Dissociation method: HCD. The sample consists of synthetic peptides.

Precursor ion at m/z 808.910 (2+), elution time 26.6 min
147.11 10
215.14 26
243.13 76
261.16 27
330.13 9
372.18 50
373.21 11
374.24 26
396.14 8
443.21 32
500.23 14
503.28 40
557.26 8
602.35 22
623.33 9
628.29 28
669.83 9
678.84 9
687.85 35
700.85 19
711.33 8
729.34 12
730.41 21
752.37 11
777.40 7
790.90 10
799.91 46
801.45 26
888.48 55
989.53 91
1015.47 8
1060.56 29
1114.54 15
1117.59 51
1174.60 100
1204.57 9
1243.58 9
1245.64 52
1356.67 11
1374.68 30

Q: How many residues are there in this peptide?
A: It contains 16 residues.

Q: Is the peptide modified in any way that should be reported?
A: None.

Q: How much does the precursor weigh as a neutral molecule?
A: Using (m/z − 1.00728) × 2, the mass is 1615.805 Da.

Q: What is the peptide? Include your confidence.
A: LEEAGGATSAQVELNK, probability 0.99

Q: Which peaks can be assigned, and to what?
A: y1 = 147.11, a2 = 215.14, b2 = 243.13, y2 = 261.16, int EEA = 330.13, b3 = 372.18, y3 = 374.24, b4 = 443.21, b5 = 500.23, y4 = 503.28, b6 = 557.26, y5 = 602.35, y13^2 = 623.33, b7 = 628.29, y14-18^2 = 678.84, y14^2 = 687.85, b8-18 = 711.33, b8 = 729.34, y6 = 730.41, y15^2 = 752.37, parent-18^2 = 799.91, y7 = 801.45, y8 = 888.48, y9 = 989.53, b11 = 1015.47, y10 = 1060.56, b12 = 1114.54, y11 = 1117.59, y12 = 1174.60, b13 = 1243.58, y13 = 1245.64, b14 = 1356.67, y14 = 1374.68

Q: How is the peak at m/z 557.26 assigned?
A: The peak at m/z 557.26 is b6: the first 6 residues (LEEAGG), charge 1+.